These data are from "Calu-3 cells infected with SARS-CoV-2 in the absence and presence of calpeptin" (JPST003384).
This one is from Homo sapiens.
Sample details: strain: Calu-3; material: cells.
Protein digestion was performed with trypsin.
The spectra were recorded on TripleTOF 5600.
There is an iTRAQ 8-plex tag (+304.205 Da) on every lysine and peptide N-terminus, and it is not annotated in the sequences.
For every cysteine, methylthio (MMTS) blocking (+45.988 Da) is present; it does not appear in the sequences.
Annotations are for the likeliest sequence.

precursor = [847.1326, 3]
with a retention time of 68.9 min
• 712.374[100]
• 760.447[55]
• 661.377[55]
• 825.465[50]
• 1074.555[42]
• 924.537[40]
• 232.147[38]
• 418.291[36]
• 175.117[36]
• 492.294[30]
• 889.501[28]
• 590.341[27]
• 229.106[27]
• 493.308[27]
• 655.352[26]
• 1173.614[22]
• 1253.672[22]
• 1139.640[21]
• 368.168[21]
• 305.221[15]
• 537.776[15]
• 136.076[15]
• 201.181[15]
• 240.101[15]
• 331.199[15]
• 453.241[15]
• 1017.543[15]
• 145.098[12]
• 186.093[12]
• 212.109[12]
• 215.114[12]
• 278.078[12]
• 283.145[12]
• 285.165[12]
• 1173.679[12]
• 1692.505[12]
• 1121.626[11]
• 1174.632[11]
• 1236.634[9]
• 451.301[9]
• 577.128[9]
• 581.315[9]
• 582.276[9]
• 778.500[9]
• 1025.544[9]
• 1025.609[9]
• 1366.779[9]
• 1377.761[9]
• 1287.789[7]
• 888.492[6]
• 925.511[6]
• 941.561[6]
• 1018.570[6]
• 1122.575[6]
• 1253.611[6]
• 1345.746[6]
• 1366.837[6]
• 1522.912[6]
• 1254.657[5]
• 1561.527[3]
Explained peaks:
- y1, 175.117
- y4, 492.294
- y5, 655.352
- y6, 712.374
- y7, 825.465
- y8, 924.537
- y10, 1139.640
- y11, 1253.672
- b1, 418.291
- b3, 590.341
- b4, 661.377
- b5, 760.447
- b6, 889.501
- b7, 1017.543
- b8, 1074.555
- b9, 1173.614
- y2-NH3, 215.114
- y10-H2O, 1121.626
- y10-NH3, 1122.575
- y11-NH3, 1236.634
- imm Y, 136.076
Best candidate: LGDAVEQGVINNTVLGYFIGR
P(correct): 0.99
Chemical formula: C107[13C]7H183N30[15N]O34; Precursor mass error: +0.4 ppm; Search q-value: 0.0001; Protein's organism: Homo sapiens; Precursor neutral mass: 2538.376 Da; Order taken from the database: G2-D3, N12-T13, F18-G20